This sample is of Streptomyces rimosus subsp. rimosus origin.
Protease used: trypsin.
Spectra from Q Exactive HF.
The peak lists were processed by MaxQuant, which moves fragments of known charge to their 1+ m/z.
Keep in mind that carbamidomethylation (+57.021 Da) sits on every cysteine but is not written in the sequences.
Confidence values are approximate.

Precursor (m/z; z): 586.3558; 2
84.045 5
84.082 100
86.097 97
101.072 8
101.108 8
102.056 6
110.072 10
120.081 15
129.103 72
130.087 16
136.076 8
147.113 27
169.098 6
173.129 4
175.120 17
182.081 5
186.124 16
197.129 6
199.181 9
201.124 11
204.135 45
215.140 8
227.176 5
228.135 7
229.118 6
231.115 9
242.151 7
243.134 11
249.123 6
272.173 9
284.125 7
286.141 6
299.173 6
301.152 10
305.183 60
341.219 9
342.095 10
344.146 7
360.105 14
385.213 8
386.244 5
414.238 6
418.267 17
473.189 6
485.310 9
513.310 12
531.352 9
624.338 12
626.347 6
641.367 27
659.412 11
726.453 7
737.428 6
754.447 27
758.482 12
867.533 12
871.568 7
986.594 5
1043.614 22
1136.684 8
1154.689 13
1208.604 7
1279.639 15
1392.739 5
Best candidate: KGDLVQIITGK (prob. 99%)
Modified residues: none
Error: -0.2 ppm
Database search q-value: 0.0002
From protein: Large ribosomal subunit protein uL24 (rplX, A0ABY3Z3Q6)
Location: 5-15
Taxon: Streptomyces rimosus
Observed mass: 1170.697 Da
Order taken from the database: none
Matched peaks: Imm-K-NH3 (84.082) | Imm-L/I (86.097) | y1-H2O (129.103) | y3 (305.183) | y2 (204.135) | b7 (754.447) | y1 (147.113) | b6 (641.367) | y10 (1043.614) | y4 (418.267) | y1-NH3 (130.087) | b2 (186.124) | b5 (513.310) | b8 (867.533) | y7 (758.482) | b6-NH3 (624.338) | y6 (659.412) | int DL-CO (201.124) | b3 (301.152) | int LVQ (341.219) | int II-CO (199.181) | a5 (485.310) | y5 (531.352) | int IT (215.140) | a1 (101.108) | Imm-Q (101.072) | int GDLV (385.213) | int VQ (228.135) | a7 (726.453) | b3-NH3 (284.125) | y8 (871.568) | int QI (242.151) | b2-NH3 (169.098) | b7-NH3 (737.428) | int GDL (286.141) | int IT-H2O (197.129) | int DL (229.118) | b4 (414.238) | int II (227.176) | Imm-Q-NH3 (84.045) | a4 (386.244) | y9 (986.594)